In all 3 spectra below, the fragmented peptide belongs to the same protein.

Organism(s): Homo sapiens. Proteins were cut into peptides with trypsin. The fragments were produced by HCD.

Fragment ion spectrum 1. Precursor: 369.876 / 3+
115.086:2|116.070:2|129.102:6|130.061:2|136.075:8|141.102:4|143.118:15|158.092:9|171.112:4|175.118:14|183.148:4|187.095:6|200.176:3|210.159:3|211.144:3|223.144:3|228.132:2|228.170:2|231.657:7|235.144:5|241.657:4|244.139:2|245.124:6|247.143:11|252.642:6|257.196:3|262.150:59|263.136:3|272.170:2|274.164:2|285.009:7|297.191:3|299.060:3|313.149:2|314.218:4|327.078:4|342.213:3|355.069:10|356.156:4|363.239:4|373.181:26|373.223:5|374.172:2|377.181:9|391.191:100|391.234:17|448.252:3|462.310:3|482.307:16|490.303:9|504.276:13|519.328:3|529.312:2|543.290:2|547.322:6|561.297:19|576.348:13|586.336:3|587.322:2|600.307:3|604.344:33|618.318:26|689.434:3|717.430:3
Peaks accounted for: 136.075 (imm. Y) | 143.118 (int. GL-CO) | 158.092 (y1-NH3) | 171.112 (int. GL) | 175.118 (y1) | 187.095 (y3-H2O++) | 200.176 (a2) | 210.159 (b2-H2O) | 211.144 (b2-NH3) | 228.132 (int. GGL) | 228.170 (b2) | 235.144 (int. VY-CO) | 244.139 (y2-H2O) | 245.124 (y2-NH3) | 252.642 (y4++) | 262.150 (y2) | 263.136 (int. VY) | 274.164 (b5++) | 363.239 (a3) | 373.181 (y3-H2O) | 373.223 (b3-H2O) | 377.181 (int. YVGG) | 391.191 (y3) | 391.234 (b3) | 490.303 (b4) | 504.276 (y4) | 519.328 (a5) | 529.312 (b5-H2O) | 543.290 (y5-H2O) | 547.322 (b5) | 561.297 (y5) | 576.348 (a6) | 586.336 (b6-H2O) | 587.322 (b6-NH3) | 600.307 (y6-H2O) | 604.344 (b6) | 618.318 (y6) | 689.434 (a7) | 717.430 (b7)
Rank 1: KVYVGGLESR - 0.99

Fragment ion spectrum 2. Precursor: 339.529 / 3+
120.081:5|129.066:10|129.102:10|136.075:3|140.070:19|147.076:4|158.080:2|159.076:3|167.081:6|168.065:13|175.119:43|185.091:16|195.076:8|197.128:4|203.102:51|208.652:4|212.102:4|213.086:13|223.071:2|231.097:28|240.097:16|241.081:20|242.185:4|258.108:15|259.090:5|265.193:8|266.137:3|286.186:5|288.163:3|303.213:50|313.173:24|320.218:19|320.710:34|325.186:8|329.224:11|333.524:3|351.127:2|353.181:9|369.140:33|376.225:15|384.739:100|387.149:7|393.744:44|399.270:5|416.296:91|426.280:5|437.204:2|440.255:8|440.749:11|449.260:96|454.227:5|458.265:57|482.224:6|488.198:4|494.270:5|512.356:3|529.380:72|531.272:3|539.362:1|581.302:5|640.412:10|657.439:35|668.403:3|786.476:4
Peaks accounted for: 175.119 (y1) | 203.102 (a2) | 208.652 (y3++) | 213.086 (b2-H2O) | 231.097 (b2) | 240.097 (int. EQ-H2O) | 241.081 (int. EE-H2O) | 242.185 (int. LK) | 258.108 (int. EQ) | 259.090 (int. EE) | 265.193 (y4++) | 286.186 (y2-NH3) | 303.213 (y2) | 320.710 (y5-NH3++) | 329.224 (y5++) | 333.524 (precursor-H2O+++) | 369.140 (int. EEQ-H2O) | 384.739 (y6-H2O++) | 387.149 (int. EEQ) | 393.744 (y6++) | 399.270 (y3-NH3) | 416.296 (y3) | 449.260 (y7-H2O++) | 458.265 (y7++) | 488.198 (b4) | 512.356 (y4-NH3) | 529.380 (y4) | 640.412 (y5-NH3) | 657.439 (y5) | 786.476 (y6)
Rank 1: TEEQILKR - 0.99

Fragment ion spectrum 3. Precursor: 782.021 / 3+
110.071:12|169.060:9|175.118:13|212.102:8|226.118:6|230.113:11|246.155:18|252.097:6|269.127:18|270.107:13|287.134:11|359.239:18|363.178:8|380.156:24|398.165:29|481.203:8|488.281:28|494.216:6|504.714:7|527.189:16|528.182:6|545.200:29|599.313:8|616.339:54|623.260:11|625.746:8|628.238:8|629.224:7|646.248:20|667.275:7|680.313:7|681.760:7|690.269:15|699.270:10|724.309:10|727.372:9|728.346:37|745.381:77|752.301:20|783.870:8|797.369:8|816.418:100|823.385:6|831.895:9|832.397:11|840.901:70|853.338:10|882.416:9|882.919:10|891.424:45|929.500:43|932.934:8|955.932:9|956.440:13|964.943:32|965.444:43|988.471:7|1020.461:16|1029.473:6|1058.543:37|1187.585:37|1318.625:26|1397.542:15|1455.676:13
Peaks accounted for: 110.071 (imm. H) | 169.060 (b2-H2O) | 175.118 (y1) | 212.102 (int. TQ-H2O) | 226.118 (int. PQ) | 230.113 (int. TQ) | 246.155 (y2) | 270.107 (b3-H2O) | 287.134 (int. GTQ) | 359.239 (y3) | 363.178 (int. PQH) | 398.165 (b4-H2O) | 488.281 (y4) | 494.216 (int. PQHM) | 504.714 (b9-H2O++) | 527.189 (int. HMEE) | 545.200 (b5-H2O) | 599.313 (y5-NH3) | 616.339 (y5) | 623.260 (int. PQHME) | 646.248 (b6-H2O) | 699.270 (b12-H2O++) | 727.372 (y6-H2O) | 728.346 (y12++) | 745.381 (y6) | 752.301 (int. PQHMEE) | 816.418 (y7) | 831.895 (y14-H2O++) | 832.397 (y14-H2O++ isotope) | 840.901 (y14++) | 882.416 (y15-H2O++) | 882.919 (y15-NH3++) | 891.424 (y15++) | 929.500 (y8) | 955.932 (y16-H2O++) | 956.440 (y16-H2O++ isotope) | 964.943 (y16++) | 965.444 (y16++ isotope) | 1020.461 (y17-NH3++) | 1058.543 (y9) | 1187.585 (y10) | 1318.625 (y11) | 1397.542 (b12-H2O) | 1455.676 (y12)
Rank 1: EGTQM(ox)TPQHMEELAEQEIAR - 0.99

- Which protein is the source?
  Cyclic AMP-responsive element-binding protein 3 (CREB3, O43889).

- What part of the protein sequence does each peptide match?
  EGTQMTPQHMEELAEQEIAR (100-119), TEEQILKR (146-153), KVYVGGLESR (172-181).

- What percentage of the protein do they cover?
  The covered part amounts to 38 of 371 residues (10%).